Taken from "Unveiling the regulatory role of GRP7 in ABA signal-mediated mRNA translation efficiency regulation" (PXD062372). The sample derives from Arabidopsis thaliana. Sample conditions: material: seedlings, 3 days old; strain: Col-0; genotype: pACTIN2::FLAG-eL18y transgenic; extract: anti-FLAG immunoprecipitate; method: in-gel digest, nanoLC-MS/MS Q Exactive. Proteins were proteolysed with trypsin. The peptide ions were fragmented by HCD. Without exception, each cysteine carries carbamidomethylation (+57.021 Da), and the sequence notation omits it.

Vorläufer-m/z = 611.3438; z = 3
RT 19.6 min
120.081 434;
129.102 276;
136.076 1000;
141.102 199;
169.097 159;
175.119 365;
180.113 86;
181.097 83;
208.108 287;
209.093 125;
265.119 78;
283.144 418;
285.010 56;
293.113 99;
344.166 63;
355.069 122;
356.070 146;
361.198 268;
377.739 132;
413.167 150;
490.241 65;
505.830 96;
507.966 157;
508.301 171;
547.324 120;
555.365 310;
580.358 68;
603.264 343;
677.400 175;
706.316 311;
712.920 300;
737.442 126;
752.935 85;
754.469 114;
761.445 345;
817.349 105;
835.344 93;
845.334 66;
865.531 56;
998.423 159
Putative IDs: {"FYPAEDVKKPLVNRR": "secure, 99%"}
Molecular formula: C84H134N24O22; Monoisotopic mass: 1831.0105 Da; Explained intensity: 62%; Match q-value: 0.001
Matched peaks:
120.08	imm. F
136.08	imm. Y
141.10	int. PA-CO
169.10	int. PA
175.12	y1
283.14	a2
377.74	y6^2+
413.17	int. PAED
505.83	y8^2+
507.97	y13^3+
508.30	y13^3+ iso1
555.37	y9^2+
580.36	int. PLVNR
677.40	y11^2+
712.92	y12^2+
737.44	y6-NH3
752.94	y13-NH3^2+
754.47	y6
761.45	y13^2+
865.53	y7-NH3